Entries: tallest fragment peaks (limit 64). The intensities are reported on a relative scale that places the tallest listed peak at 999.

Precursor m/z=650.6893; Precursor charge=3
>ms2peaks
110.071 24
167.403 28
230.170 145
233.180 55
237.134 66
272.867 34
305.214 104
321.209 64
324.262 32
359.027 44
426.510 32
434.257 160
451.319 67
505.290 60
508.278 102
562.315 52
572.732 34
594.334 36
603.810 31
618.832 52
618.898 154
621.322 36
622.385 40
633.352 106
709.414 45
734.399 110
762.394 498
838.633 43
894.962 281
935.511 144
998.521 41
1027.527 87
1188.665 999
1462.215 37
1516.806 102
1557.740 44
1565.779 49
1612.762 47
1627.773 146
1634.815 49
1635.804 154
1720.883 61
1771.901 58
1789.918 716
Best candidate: [TMTpro]-EAGAEPRPESGNK[TMTpro]
How sure: 99%
Molecular formula: C70[13C]14H138N20[15N]4O28; Precursor mass error: -0.1 ppm; Intensity explained: 51%; Protein match: Alpha-1,2-mannosyltransferase ALG9 (Alg9, Q8VDI9); Organism: Mus musculus
Ion assignments:
m/z 451.319: y1
m/z 622.385: y3
m/z 709.414: y4
m/z 935.511: y6
m/z 1188.665: y8
m/z 1516.806: y12
m/z 434.257: b1
m/z 505.290: b2
m/z 562.315: b3
m/z 633.352: b4
m/z 762.394: b5
m/z 508.278: b7 2+
m/z 621.322: b9 2+
m/z 998.521: b7-NH3
m/z 734.399: a5
m/z 305.214: whole tag

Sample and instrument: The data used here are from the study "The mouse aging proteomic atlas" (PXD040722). Origin (species): Mus musculus. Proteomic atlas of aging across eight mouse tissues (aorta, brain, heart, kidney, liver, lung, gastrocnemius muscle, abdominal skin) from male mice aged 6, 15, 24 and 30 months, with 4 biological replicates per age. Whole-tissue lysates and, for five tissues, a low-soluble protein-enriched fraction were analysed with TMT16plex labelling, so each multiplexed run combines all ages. Sample conditions: strain: C57BL/6J; genotype: wild type; mixed in run: ages 6, 15, 24 and 30 months. Cleaved with trypsin. Instrument = Orbitrap Fusion Lumos.